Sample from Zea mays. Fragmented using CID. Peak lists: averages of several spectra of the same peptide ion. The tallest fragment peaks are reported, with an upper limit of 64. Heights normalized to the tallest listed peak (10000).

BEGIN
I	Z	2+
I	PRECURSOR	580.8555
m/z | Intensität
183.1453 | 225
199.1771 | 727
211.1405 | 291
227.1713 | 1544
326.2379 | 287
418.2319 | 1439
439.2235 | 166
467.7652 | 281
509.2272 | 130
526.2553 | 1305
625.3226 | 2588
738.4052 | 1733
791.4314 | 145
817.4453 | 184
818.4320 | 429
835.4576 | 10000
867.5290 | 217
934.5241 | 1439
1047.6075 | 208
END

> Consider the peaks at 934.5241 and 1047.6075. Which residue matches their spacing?
The match is leucine or isoleucine (L/I): gap 113.0834, residue mass 113.0841.

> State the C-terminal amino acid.
The residue is arginine (R).

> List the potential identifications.
LLVPLVSTYR
Probability correct: 0.99

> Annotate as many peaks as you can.
439.2235 (y3); 526.2553 (y4); 625.3226 (y5); 738.4052 (y6); 835.4576 (y7); 418.2319 (y7^2); 934.5241 (y8); 467.7652 (y8^2); 1047.6075 (y9); 227.1713 (b2); 326.2379 (b3); 509.2272 (y4-NH3); 817.4453 (y7-H2O); 818.4320 (y7-NH3); 199.1771 (a2); 183.1453 (internal-PL-CO); 211.1405 (internal-PL)

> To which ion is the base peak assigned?
Peak m/z 835.4576 -> y7: the last 7 residues (PLVSTYR), charge 1+.

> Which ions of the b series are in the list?
b2 and b3.

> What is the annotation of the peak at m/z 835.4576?
The peak at m/z 835.4576 is the ion y7, which here means the last 7 residues (PLVSTYR), charge 1+.